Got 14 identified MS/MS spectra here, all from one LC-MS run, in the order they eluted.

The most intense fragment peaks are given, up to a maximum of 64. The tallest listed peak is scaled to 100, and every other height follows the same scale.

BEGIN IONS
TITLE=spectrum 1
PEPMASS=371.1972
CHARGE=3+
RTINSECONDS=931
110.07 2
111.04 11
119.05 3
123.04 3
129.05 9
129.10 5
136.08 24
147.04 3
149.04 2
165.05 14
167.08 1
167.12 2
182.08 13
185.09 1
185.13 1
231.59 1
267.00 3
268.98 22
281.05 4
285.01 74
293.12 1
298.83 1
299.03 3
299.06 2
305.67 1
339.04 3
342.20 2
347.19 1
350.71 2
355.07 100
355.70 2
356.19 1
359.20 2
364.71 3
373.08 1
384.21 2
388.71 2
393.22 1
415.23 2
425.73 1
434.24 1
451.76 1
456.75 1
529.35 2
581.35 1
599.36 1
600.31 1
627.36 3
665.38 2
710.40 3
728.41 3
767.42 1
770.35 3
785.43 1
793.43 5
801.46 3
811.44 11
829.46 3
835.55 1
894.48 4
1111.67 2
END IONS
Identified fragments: 182.08 y(1) +Y | 627.36 b(5) | 728.41 b(6) +T | 364.71 b(6)^2 | 829.46 b(7) +T | 415.23 b(7)^2 | 305.67 b(5)-17^2 | 710.40 b(6)-18 | 355.70 b(6)-18^2 | 356.19 b(6)-17^2 | 811.44 b(7)-18 | 456.75 b(8)-18^2 | 599.36 a(5) | 801.46 a(7) | 136.08 immonium Y
Rank 1: KVRNETTTY
Chance of being right: 99%
Elemental formula: C47H78N14O17; Calculated monoisotopic mass: 1110.5669 Da; Precursor neutral mass: 1110.570 Da

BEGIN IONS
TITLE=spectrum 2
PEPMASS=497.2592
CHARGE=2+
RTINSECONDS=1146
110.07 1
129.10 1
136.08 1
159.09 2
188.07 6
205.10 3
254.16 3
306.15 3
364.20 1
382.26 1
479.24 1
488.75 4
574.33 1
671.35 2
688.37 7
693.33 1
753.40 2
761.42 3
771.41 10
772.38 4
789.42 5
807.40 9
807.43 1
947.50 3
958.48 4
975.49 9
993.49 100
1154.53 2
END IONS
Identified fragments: 205.10 y(1) +W | 306.15 y(2) +T | 574.33 b(5) | 688.37 b(6) +N | 789.42 b(7) +T | 671.35 b(6)-17 | 771.41 b(7)-18 | 761.42 a(7) | 488.75 p-17^2 | 159.09 immonium W
Rank 1: RSKTTNTW
Chance of being right: 90%
Elemental formula: C42H68N14O14; Calculated monoisotopic mass: 992.5039 Da; Precursor neutral mass: 992.504 Da

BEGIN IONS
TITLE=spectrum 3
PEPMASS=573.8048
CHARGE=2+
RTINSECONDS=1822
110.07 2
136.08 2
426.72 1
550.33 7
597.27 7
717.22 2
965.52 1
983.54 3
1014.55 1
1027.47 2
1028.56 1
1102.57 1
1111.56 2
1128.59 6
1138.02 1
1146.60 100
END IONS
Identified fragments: 550.33 y(4) | 597.27 b(5) | 426.72 b(7)^2 +VR | 965.52 b(8) +L | 1146.60 p | 110.07 immonium H | 136.08 immonium Y
Rank 1: HTRSDVRLY
Chance of being right: 90%
Elemental formula: C49H79N17O15; Calculated monoisotopic mass: 1145.5942 Da; Precursor neutral mass: 1145.595 Da

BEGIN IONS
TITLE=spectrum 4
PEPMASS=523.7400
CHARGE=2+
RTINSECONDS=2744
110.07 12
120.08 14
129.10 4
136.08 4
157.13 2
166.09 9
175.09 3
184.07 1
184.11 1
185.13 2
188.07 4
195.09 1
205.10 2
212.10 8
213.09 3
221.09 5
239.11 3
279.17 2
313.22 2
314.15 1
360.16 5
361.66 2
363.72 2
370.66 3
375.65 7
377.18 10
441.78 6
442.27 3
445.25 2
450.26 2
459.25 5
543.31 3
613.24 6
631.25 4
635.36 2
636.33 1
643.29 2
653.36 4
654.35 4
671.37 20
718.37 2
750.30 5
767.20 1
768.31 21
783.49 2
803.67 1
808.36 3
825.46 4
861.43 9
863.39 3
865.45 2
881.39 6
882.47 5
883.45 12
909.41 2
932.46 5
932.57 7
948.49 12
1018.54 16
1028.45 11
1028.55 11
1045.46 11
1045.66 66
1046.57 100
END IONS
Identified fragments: 166.09 y(1) +F | 279.17 y(2) +L | 808.36 y(7) | 909.41 y(8) +T | 239.11 b(2) +HT | 631.25 b(6) | 768.31 b(7) +H | 881.39 b(8) +L | 613.24 b(6)-18 | 750.30 b(7)-18 | 375.65 b(7)-18^2 | 863.39 b(8)-18 | 110.07 immonium H | 120.08 immonium F
Rank 1: HTMSSSHLF
Chance of being right: 99%
Elemental formula: C45H67N13O14S; Calculated monoisotopic mass: 1045.4651 Da; Precursor neutral mass: 1045.465 Da

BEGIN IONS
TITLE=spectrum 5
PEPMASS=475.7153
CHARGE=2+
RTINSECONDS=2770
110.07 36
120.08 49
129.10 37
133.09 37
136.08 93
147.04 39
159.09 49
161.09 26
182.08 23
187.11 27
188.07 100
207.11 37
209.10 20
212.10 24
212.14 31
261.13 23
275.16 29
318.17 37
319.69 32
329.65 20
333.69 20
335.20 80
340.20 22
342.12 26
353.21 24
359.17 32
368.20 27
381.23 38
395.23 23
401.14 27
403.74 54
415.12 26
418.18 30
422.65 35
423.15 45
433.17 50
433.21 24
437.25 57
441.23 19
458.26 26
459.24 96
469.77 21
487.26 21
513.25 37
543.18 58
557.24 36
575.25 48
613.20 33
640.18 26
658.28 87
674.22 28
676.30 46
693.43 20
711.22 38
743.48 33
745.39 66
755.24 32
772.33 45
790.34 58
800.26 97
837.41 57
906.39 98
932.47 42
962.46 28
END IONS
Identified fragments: 161.09 y(2) +AA | 212.10 b(2) +NP | 359.17 b(3) +F | 575.25 b(5) +SE | 676.30 b(6) +T | 790.34 b(7) +N | 557.24 b(5)-18 | 658.28 b(6)-18 | 772.33 b(7)-18 | 120.08 immonium F
Rank 1: NPFSETNAA
Chance of being right: 95%
Elemental formula: C40H59N11O16; Calculated monoisotopic mass: 949.4141 Da; Precursor neutral mass: 949.416 Da

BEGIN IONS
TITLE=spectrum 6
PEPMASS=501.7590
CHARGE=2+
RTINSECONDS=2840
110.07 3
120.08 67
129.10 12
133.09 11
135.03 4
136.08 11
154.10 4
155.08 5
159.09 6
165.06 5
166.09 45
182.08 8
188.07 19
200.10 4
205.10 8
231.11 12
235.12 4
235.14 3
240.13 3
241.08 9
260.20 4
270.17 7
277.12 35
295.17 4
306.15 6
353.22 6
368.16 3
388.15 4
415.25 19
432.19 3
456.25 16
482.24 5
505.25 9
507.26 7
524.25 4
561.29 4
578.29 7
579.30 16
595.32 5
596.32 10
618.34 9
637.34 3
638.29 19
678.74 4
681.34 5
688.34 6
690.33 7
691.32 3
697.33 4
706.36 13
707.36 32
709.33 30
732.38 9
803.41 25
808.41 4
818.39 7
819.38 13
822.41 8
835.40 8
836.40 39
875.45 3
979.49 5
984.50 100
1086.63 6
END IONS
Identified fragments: 205.10 y(1) +W | 505.25 y(4) +RSG | 618.34 y(5) +I | 732.38 y(6) +N | 803.41 y(7) +A | 200.10 b(2) +QA | 368.16 b(4)-17 | 637.34 b(6)-17 | 159.09 immonium W
Rank 1: QAANIRSGW
Chance of being right: 90%
Elemental formula: C43H67N15O13; Calculated monoisotopic mass: 1001.5043 Da; Precursor neutral mass: 1001.503 Da
Looks chimeric with: KSFGSAQEF/2 at m/z 500.74, with 166.09 y(1) | 507.26 b(5) | 578.29 b(6) | 706.36 b(7) | 835.40 b(8)

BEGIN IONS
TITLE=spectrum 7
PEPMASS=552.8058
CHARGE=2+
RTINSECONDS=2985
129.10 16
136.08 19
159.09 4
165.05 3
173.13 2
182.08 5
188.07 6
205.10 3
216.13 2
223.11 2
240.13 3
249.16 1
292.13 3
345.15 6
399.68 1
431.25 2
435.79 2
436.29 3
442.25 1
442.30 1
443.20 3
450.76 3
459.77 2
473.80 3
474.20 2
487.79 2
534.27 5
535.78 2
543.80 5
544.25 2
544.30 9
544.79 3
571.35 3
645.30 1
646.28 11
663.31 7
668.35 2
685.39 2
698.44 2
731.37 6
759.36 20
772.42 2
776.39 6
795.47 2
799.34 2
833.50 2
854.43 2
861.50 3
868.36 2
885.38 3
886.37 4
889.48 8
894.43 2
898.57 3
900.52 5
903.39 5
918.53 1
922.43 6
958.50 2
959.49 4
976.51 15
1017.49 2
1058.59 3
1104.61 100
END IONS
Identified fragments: 205.10 y(1) +W | 292.13 y(2) +S | 534.27 y(4) +KN | 663.31 y(5) +E | 776.39 y(6) +I | 889.48 y(7) +L | 976.51 y(8) +S | 216.13 b(2) +KS | 442.30 b(4) +LI | 571.35 b(5) +E | 900.52 b(8) +KNS | 450.76 b(8)^2 | 645.30 y(5)-18 | 646.28 y(5)-17 | 759.36 y(6)-17 | 958.50 y(8)-18 | 959.49 y(8)-17 | 795.47 b(7)-18 | 442.25 b(8)-17^2 | 543.80 p-18^2 | 1104.61 p | 159.09 immonium W
Rank 1: KSLIEKNSW
Chance of being right: 98%
Elemental formula: C50H81N13O15; Calculated monoisotopic mass: 1103.5975 Da; Precursor neutral mass: 1103.597 Da

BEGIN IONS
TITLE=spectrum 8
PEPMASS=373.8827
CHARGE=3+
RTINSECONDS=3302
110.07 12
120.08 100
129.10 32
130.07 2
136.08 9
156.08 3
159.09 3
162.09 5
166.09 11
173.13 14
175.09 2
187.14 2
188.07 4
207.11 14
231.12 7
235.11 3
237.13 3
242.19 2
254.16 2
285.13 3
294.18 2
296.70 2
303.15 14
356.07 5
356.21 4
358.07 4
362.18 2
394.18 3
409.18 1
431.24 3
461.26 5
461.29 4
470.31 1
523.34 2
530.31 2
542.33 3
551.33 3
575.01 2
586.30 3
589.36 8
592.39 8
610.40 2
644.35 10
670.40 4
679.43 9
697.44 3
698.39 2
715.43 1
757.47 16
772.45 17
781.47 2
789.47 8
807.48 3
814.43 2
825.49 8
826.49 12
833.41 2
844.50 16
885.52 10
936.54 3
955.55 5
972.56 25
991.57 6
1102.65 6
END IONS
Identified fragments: 166.09 y(1) +F | 303.15 y(2) +H | 431.24 y(3) +K | 530.31 y(4) +V | 644.35 y(5) +N | 772.45 y(6) +K | 885.52 y(7) +L | 972.56 y(8) +S | 235.11 b(2) +FS | 285.13 y(2)-18 | 936.54 b(8)-18 | 207.11 a(2) | 242.19 internal LK | 470.31 internal KNVK | 110.07 immonium H | 120.08 immonium F
Rank 1: FSLKNVKHF
Chance of being right: 99%
Elemental formula: C54H82N14O12; Calculated monoisotopic mass: 1118.6237 Da; Precursor neutral mass: 1118.626 Da

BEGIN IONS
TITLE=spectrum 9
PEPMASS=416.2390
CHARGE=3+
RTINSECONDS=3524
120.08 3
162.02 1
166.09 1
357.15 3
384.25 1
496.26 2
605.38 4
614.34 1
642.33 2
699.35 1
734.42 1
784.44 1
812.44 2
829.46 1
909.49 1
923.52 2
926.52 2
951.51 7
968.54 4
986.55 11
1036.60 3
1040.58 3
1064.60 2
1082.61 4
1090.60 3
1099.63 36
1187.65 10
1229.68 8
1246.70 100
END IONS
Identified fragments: 166.09 y(1) +F | 605.38 y(5) | 734.42 y(6) +E | 1090.60 y(9) +ARE | 384.25 b(3) +RAR | 642.33 b(5) +EE | 699.35 b(6) +G | 812.44 b(7) +I | 968.54 b(8) +R | 496.26 b(4)-17 | 951.51 b(8)-17 | 1064.60 b(9)-17 | 614.34 a(5) | 784.44 a(7) | 1246.70 p | 120.08 immonium F
Rank 1: RAREEGIRLF
Chance of being right: 90%
Elemental formula: C54H91N19O15; Calculated monoisotopic mass: 1245.6942 Da; Precursor neutral mass: 1245.695 Da

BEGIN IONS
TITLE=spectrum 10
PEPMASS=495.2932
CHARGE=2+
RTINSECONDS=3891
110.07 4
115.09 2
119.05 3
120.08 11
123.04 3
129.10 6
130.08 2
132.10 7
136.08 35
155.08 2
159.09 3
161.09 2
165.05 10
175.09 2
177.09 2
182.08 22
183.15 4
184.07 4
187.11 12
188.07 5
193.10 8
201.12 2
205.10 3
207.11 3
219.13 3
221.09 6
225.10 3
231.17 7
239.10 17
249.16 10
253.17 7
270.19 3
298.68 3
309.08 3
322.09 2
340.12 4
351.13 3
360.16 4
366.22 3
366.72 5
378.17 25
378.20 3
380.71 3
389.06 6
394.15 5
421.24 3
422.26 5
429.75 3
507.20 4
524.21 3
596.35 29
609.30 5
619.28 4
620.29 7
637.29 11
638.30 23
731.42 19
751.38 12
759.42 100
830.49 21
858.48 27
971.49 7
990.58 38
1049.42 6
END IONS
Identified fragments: 132.10 y(1) +L | 231.17 y(2) +V | 270.19 b(2) +LR | 596.35 b(6) | 298.68 b(6)^2 | 759.42 b(7) +Y | 858.48 b(8) +V | 429.75 b(8)^2 | 253.17 b(2)-17 | 731.42 a(7) | 830.49 a(8) | 136.08 immonium Y
Rank 1: LRPGTAYVL
Chance of being right: 90%
Elemental formula: C46H76N12O12; Calculated monoisotopic mass: 988.5706 Da; Precursor neutral mass: 988.572 Da

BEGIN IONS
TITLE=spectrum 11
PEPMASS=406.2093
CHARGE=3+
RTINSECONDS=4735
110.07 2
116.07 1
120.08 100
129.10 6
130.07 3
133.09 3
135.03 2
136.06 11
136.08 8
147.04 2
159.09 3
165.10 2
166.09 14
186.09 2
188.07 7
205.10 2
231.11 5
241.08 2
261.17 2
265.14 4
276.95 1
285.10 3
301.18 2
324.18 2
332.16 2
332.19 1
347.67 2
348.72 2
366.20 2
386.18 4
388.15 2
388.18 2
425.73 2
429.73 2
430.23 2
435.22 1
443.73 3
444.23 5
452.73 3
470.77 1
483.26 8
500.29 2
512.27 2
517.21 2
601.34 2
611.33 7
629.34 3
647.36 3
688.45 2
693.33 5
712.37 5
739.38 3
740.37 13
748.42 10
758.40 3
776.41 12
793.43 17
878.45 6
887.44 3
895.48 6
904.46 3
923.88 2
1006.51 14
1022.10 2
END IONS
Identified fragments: 166.09 y(1) +F | 500.29 b(4) | 629.34 b(5) +E | 776.41 b(6) +F | 904.46 b(7) +Q | 452.73 b(7)^2 | 483.26 b(4)-17 | 611.33 b(5)-18 | 758.40 b(6)-18 | 887.44 b(7)-17 | 443.73 b(7)-18^2 | 444.23 b(7)-17^2 | 601.34 a(5) | 120.08 immonium F
Rank 1: RSKQEFQFF
Chance of being right: 99%
Elemental formula: C57H81N15O15; Calculated monoisotopic mass: 1215.6037 Da; Precursor neutral mass: 1215.606 Da

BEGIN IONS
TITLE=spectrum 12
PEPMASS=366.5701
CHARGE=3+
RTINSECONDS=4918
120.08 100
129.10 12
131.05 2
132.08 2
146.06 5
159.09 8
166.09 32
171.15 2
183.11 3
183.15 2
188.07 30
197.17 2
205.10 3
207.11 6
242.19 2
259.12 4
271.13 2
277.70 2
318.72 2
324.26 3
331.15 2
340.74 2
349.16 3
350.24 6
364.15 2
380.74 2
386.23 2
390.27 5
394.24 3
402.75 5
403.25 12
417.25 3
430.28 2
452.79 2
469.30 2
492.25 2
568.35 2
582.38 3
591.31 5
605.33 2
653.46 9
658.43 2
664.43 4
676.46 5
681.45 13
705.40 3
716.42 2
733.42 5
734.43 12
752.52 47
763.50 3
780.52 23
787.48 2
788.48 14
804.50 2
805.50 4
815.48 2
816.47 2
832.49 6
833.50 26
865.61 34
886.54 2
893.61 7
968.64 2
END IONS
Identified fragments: 205.10 y(1) +W | 417.25 y(3) +VI | 469.30 b(4) | 582.38 b(5) +L | 681.45 b(6) +V | 780.52 b(7) +V | 893.61 b(8) +I | 664.43 b(6)-17 | 763.50 b(7)-17 | 129.10 a(2) | 653.46 a(6) | 752.52 a(7) | 865.61 a(8) | 159.09 immonium W
Rank 1: VGRRLVVIW
Chance of being right: 99%
Elemental formula: C52H88N16O10; Calculated monoisotopic mass: 1096.6869 Da; Precursor neutral mass: 1096.688 Da

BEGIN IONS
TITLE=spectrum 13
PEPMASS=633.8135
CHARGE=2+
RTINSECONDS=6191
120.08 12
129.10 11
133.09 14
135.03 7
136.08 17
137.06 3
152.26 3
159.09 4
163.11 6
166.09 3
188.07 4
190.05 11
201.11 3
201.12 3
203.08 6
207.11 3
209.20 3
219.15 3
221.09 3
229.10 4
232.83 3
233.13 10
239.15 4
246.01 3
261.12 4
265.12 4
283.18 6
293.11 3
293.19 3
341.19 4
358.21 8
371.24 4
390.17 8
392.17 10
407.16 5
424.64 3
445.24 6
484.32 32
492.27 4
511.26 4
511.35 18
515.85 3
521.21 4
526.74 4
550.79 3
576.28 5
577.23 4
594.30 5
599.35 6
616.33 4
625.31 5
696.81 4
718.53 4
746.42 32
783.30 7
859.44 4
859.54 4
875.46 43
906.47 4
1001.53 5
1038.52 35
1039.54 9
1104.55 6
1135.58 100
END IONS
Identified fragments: 371.24 y(3) +RVP | 484.32 y(4) +I | 599.35 y(5) +D | 746.42 y(6) +F | 875.46 y(7) +E | 1038.52 y(8) +Y | 1135.58 y(9) +P | 229.10 b(2) +MP | 392.17 b(3) +Y | 521.21 b(4) +E | 783.30 b(6) +FD | 526.74 b(8)^2 +IR | 576.28 b(9)^2 +V | 201.11 a(2) | 233.13 internal PY-28 | 261.12 internal PY | 265.12 internal YE-28 | 293.11 internal YE | 390.17 internal PYE | 120.08 immonium F | 136.08 immonium Y
Rank 1: MPYEFDIRVP
Chance of being right: 99%
Elemental formula: C59H87N13O16S; Calculated monoisotopic mass: 1265.6114 Da; Precursor neutral mass: 1265.612 Da

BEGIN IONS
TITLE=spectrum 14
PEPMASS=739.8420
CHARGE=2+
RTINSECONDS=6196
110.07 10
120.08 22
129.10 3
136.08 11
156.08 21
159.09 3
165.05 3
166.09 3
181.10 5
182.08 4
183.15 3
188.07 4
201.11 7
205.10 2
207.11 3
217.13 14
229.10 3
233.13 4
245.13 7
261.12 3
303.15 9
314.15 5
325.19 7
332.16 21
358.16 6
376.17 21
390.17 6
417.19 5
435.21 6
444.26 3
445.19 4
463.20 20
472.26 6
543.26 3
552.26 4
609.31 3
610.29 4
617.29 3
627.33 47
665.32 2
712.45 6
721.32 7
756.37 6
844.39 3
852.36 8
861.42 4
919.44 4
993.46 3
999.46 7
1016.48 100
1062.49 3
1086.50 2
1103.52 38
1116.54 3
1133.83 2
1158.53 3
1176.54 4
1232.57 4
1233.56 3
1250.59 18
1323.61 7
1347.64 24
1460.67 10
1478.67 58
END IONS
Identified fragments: 156.08 y(1) +H | 303.15 y(2) +F | 417.19 y(3) +N | 627.33 y(5) +PL | 756.37 y(6) +E | 919.44 y(7) +Y | 1016.48 y(8) +P | 1103.52 y(9) +S | 552.26 y(9)^2 | 1250.59 y(10) +F | 1347.64 y(11) +P | 229.10 b(2) +MP | 376.17 b(3) +F | 463.20 b(4) +S | 852.36 b(7) +PYE | 1062.49 b(9) +PL | 1176.54 b(10) +N | 1323.61 b(11) +F | 610.29 y(5)-17 | 999.46 y(8)-17 | 1086.50 y(9)-17 | 543.26 y(9)-18^2 | 1232.57 y(10)-18 | 1233.56 y(10)-17 | 665.32 y(11)-18^2 | 358.16 b(3)-18 | 445.19 b(4)-18 | 1158.53 b(10)-18 | 201.11 a(2) | 435.21 a(4) | 1478.67 p | 217.13 internal PF-28 | 233.13 internal PY-28 | 245.13 internal PF | 261.12 internal PY | 314.15 internal PFS-18 | 325.19 internal PLN | 332.16 internal PFS | 390.17 internal PYE | 472.26 internal PLNF | 721.32 internal PFSPYE | 110.07 immonium H | 120.08 immonium F | 136.08 immonium Y
Rank 1: MPFSPYEPLNFH
Chance of being right: 99%
Elemental formula: C71H95N15O18S; Calculated monoisotopic mass: 1477.6700 Da; Precursor neutral mass: 1477.669 Da

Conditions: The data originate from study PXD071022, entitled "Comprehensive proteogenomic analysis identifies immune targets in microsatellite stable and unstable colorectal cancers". Species: Homo sapiens. HLA class I immunopeptidomics of primary colorectal tumours was combined with matched RNA-seq. The aim was to find tumour-associated and aberrantly expressed tumour-specific antigens, and to test whether microsatellite-stable tumours are antigen poor compared with microsatellite-unstable ones. Each tumour gave one immunoprecipitation, injected twice. Experimental condition: material: primary tumor tissue (colon); clinical group: colorectal adenocarcinoma; extract: HLA class I peptides (W6/32 immunoprecipitation). The samples were not digested with a protease. Mass spectrometer: Orbitrap Ascend.